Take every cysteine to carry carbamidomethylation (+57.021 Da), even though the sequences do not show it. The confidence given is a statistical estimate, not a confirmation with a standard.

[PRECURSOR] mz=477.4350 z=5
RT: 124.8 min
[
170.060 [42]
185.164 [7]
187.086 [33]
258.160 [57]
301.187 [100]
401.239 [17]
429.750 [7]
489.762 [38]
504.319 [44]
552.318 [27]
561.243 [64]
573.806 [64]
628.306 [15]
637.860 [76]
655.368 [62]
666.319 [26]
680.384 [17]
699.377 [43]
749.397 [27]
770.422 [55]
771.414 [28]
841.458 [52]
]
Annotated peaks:
- 258.160: a2
- 489.762: y9^2
- 552.318: y5
- 573.806: y11^2
- 628.306: y16^3
- 666.319: y17^3
- 699.377: y6
- 770.422: y7
- 841.458: y8
Interpretation: VWTNCYHLYPAHAAFGGYKK
Match probability: 0.90
Modifications: only the fixed ones
Molecular formula: C113H155N29O27S
Calculated mass: 2382.1368 Da
Error: +0.8 ppm
Matched intensity: 42%
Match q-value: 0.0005
Order taken from the database: V1-T3, C5-Y9, P10-A11, G16-K20

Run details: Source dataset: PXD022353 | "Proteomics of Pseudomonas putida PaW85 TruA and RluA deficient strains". Source species: Pseudomonas putida KT2440. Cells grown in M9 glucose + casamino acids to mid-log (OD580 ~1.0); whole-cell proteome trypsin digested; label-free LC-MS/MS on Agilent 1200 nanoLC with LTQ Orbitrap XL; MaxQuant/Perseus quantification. The sample: strain: PaW85 (KT2440 isogenic); material: whole cells; genotype: truA deletion; medium: M9 glucose + casamino acids; time: mid-log phase. Proteins were subjected to digestion with trypsin. The instrument was LTQ Orbitrap XL.